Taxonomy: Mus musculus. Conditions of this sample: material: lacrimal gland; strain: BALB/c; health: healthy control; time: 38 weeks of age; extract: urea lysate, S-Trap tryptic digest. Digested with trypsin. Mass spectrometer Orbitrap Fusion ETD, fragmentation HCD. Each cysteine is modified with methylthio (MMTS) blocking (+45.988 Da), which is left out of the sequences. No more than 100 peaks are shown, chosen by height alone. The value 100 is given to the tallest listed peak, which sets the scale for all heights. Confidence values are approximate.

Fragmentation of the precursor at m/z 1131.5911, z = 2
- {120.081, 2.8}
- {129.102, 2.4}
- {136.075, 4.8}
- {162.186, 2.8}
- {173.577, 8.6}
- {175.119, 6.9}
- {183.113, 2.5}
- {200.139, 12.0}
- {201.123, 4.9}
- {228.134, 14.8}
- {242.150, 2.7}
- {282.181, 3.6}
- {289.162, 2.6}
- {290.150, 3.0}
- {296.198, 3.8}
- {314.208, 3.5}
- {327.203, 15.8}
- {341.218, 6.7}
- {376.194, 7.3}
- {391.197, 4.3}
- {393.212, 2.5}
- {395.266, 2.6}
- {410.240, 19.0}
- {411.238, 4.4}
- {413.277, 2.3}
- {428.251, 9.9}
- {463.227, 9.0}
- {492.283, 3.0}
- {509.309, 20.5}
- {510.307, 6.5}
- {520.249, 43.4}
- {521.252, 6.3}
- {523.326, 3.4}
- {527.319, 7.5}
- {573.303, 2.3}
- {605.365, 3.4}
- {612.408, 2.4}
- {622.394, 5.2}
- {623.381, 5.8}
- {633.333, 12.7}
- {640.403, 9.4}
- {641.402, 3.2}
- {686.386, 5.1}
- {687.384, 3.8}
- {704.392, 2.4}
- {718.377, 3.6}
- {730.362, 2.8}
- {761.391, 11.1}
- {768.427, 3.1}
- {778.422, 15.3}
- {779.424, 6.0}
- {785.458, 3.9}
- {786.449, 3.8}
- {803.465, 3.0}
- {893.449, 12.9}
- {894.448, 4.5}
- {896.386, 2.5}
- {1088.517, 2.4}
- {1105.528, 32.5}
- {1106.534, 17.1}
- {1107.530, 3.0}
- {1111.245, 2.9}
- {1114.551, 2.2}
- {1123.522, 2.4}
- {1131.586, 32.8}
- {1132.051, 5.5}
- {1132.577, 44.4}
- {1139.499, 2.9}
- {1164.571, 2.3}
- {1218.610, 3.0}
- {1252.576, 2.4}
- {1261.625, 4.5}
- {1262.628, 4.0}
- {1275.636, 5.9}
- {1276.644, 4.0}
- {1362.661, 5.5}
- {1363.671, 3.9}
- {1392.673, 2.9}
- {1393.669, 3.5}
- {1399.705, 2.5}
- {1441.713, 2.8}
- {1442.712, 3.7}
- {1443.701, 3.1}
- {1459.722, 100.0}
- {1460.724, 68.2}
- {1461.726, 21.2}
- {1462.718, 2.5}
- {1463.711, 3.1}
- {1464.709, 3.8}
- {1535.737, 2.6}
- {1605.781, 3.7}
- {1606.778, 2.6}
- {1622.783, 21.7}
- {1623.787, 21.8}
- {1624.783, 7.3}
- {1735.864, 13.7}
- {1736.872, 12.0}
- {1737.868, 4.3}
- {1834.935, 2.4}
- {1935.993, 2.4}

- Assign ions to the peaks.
  y1 = 175.12 | y6 = 778.42 | y7 = 893.45 | y9 = 1105.53 | y10 = 1218.61 | y11 = 1275.64 | y12 = 1362.66 | y13 = 1459.72 | y13²⁺ = 730.36 | y14 = 1622.78 | y15 = 1735.86 | y16 = 1834.94 | y17 = 1935.99 | b2 = 228.13 | b3 = 327.20 | b4 = 428.25 | b5 = 527.32 | b6 = 640.40 | b7 = 803.47 | y4-NH3 = 520.25 | y5-NH3 = 633.33 | y6-NH3 = 761.39 | y13-H2O = 1441.71 | b4-H2O = 410.24 | b5-H2O = 509.31 | b6-H2O = 622.39 | b6-NH3 = 623.38 | b7-H2O = 785.46 | a2 = 200.14 | a6 = 612.41 | prec²⁺ = 1131.59 | internal VT-H2O = 183.11 | internal VT = 201.12 | internal QL = 242.15 | internal LVT-H2O = 296.20 | internal LVT = 314.21 | internal LVTV = 413.28 | imm. Y = 136.08 | y4-NH3+i = 521.25 | b6+i = 641.40 | y6+i = 779.42 | y7+i = 894.45 | y9+i = 1106.53 | y9+2i = 1107.53 | y11+i = 1276.64 | y12+i = 1363.67 | y13-H2O+i = 1442.71 | y13+i = 1460.72 | y13+2i = 1461.73 | y13+3i = 1462.72 | y14+i = 1623.79 | y14+2i = 1624.78 | y15+i = 1736.87 | y15+2i = 1737.87

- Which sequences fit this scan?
  NLVTVLYPSGIPDDQLQAYR
Assignment confidence: secure